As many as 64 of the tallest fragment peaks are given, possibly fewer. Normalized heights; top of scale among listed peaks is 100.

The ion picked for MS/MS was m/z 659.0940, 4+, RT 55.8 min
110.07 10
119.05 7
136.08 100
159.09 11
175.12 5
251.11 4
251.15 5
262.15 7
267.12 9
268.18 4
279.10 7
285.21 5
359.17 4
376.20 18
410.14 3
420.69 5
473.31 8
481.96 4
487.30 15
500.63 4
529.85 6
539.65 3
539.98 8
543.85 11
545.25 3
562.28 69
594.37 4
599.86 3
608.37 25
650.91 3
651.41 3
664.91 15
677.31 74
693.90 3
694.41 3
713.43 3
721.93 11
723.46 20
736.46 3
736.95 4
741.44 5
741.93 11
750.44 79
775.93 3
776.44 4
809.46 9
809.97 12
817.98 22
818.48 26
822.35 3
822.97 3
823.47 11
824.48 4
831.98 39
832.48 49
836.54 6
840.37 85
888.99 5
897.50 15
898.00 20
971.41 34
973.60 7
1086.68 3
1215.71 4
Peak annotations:
110.07: H immonium
136.08: Y immonium
159.09: W immonium
175.12: y1
251.11: int YD-28
251.15: int LH
262.15: y2
268.18: b2-17
279.10: int YD
285.21: b2
359.17: y3-17
376.20: y3
410.14: int MYD
420.69: y6(2+)
487.30: b8(2+)
500.63: b13(3+)
543.85: b9(2+)
545.25: y4-17
562.28: y4
599.86: b10-17(2+)
608.37: b10(2+)
664.91: b11(2+)
677.31: y5
721.93: b12(2+)
723.46: b6
741.44: b13-18(2+)
741.93: b13-17(2+)
750.44: b13(2+)
822.35: y6-18
822.97: b14-18(2+)
823.47: b14-17(2+)
831.98: b14(2+)
832.48: b14(2+)+i
836.54: b7
840.37: y6
888.99: b15-17(2+)
897.50: b15(2+)
898.00: b15(2+)+i
971.41: y7
973.60: b8
1086.68: b9
Call: KRPLLDLHIELNGYMYDWNSR
How sure: 99%
PTMs: none; Chemical formula: C119H181N33O33S; Matched intensity: 84%; Bonds covered: 16 of 20; Protein match: CASP8 and FADD-like apoptosis regulator (CFLAR, O15519); Observed mass: 2632.347 Da; Order taken from the database: K1-R2, P3-D6

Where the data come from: Sample source (organism): Homo sapiens. The peptides come from proteins digested with trypsin. Fragmentation: HCD.